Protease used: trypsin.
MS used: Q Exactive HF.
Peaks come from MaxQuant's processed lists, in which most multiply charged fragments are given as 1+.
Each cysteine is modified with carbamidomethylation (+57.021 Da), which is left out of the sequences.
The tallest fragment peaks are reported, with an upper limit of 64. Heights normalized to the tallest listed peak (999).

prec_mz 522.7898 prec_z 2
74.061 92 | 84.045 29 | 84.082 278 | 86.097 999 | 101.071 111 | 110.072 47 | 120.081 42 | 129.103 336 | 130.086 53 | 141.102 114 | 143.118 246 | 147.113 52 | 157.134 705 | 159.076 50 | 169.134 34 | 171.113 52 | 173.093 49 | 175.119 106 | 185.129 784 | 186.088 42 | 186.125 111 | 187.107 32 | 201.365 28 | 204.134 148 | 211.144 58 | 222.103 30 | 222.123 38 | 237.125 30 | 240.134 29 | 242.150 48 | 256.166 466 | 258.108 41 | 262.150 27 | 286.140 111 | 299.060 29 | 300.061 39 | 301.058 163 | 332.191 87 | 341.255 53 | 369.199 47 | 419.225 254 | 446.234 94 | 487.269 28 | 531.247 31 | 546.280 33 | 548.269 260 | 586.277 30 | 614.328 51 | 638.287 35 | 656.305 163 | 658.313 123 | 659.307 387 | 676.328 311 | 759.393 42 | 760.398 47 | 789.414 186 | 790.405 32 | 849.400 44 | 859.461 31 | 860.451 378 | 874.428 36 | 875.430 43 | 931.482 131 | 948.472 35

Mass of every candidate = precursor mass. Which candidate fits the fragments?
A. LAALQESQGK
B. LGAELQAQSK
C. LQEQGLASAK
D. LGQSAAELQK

Choice A, LAALQESQGK.

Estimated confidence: 99%
Matched peaks: imm E-H2O 84.045, imm K-NH3 84.082, imm L/I 86.097, imm Q 101.071, y1-H2O 129.103, y1-NH3 130.086, y1 147.113, a2 157.134, b2 185.129, internal QG 186.088, y2-H2O 186.125, y2-NH3 187.107, y2 204.134, internal LQ 242.150, b3 256.166, internal QE 258.108, y3 332.191, y4 419.225, y5-NH3 531.247, y5 548.269, y6-H2O 658.313, y6-NH3 659.307, y6 676.328, y7 789.414, y8 860.451, y9 931.482